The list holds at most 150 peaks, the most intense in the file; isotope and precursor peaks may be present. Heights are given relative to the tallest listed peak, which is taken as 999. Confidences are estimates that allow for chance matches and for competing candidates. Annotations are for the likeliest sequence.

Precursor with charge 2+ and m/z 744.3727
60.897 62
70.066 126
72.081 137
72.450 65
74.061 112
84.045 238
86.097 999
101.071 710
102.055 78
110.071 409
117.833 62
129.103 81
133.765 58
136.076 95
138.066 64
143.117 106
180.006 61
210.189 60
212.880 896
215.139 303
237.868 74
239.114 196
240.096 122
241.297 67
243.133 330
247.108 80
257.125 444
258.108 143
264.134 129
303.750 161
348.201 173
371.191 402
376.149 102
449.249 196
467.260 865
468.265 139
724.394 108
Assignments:
- 257.13: y(2) +HT
- 467.26: y(4) +PL
- 724.39: y(7) +GTV
- 243.13: b(2) +IE
- 371.19: b(3) +Q
- 102.06: y(1)-18
- 239.11: y(2)-18
- 449.25: y(4)-18
- 215.14: a(2)
- 240.10: int EQ-18
- 258.11: int EQ
- 348.20: int PLH
- 70.07: imm P
- 72.08: imm V
- 74.06: imm T
- 84.05: imm E-18
- 86.10: imm L/I
- 101.07: imm Q
- 110.07: imm H
- 136.08: imm Y
- 468.27: y(4)+i
Rank 1: IEQYTEGTVPLHT (85%)
Modifications: none
Calculated monoisotopic mass: 1486.7304 Da
Precursor mass error: +0.3 ppm
Share of listed intensity explained: 75%
Source protein: Small ribosomal subunit protein uS3 (rpsC, A0A3F3H220)
Location: 173-185
Taxon: Fructobacillus tropaeoli
Precursor neutral mass: 1486.731 Da
Residues the ladder does not order: I1-E2, Y4-E6, G7-V9, P10-L11, H12-T13

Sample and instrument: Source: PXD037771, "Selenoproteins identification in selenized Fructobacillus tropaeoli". Biological source: Fructobacillus tropaeoli. Cell-free extract separated by SEC (Superdex 200) with ICP-MS detection of Se; main peak collected, reduced (DTT), alkylated (iodoacetamide), trypsin digested on filter; nanoLC C18 90 min gradient, Q Exactive HF MS/MS. The sample: strain: CRL 2034; material: cell-free extract; medium: MRSf; time: 24 h growth; extract: size-exclusion chromatography selenium peak fraction, trypsin digest. Enzyme used for proteolysis: trypsin. MS/MS on Q Exactive HF, fragmentation by HCD.